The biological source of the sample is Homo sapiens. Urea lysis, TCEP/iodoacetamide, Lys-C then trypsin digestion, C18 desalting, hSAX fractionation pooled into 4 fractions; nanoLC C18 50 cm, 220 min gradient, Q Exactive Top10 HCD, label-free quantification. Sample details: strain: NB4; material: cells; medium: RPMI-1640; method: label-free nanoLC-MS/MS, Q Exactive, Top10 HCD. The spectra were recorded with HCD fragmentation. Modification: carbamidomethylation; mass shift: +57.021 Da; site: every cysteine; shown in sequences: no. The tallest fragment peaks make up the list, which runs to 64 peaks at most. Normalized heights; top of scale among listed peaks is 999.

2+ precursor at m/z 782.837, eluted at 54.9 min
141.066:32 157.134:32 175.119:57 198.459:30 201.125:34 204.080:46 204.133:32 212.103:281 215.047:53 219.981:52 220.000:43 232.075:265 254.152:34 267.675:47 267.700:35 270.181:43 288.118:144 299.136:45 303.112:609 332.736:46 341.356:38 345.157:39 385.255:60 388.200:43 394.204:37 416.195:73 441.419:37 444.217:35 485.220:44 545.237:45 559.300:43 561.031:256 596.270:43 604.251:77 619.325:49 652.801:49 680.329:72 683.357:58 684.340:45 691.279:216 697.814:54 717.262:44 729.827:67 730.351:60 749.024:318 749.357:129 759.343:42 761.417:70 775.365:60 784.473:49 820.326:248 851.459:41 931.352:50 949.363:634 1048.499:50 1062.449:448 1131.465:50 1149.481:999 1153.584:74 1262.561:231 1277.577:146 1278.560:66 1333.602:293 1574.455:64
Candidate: ACALSIEESCRPGD
Reliability: confident, 99%
PTMs: only the fixed ones
Explained intensity: 62%
From protein: Succinate dehydrogenase [ubiquinone] flavoprotein subunit, mitochondrial (SDHA, P31040)
Protein positions: 466-479
Organism: Homo sapiens
Order taken from the database: A1-C2, P12-D14
Identified fragments:
- y3, 288.118
- y4, 444.217
- y5, 604.251
- y6, 691.279
- y7, 820.326
- y8, 949.363
- y9, 1062.449
- y10, 1149.481
- y11, 1262.561
- y12, 1333.602
- b2, 232.075
- b3, 303.112
- b4, 416.195
- b11, 1277.577
- y8-18, 931.352
- y10-18, 1131.465
- b5-18, 485.220
- a2, 204.080
- a4, 388.200
- int LS, 201.125
- int CAL, 345.157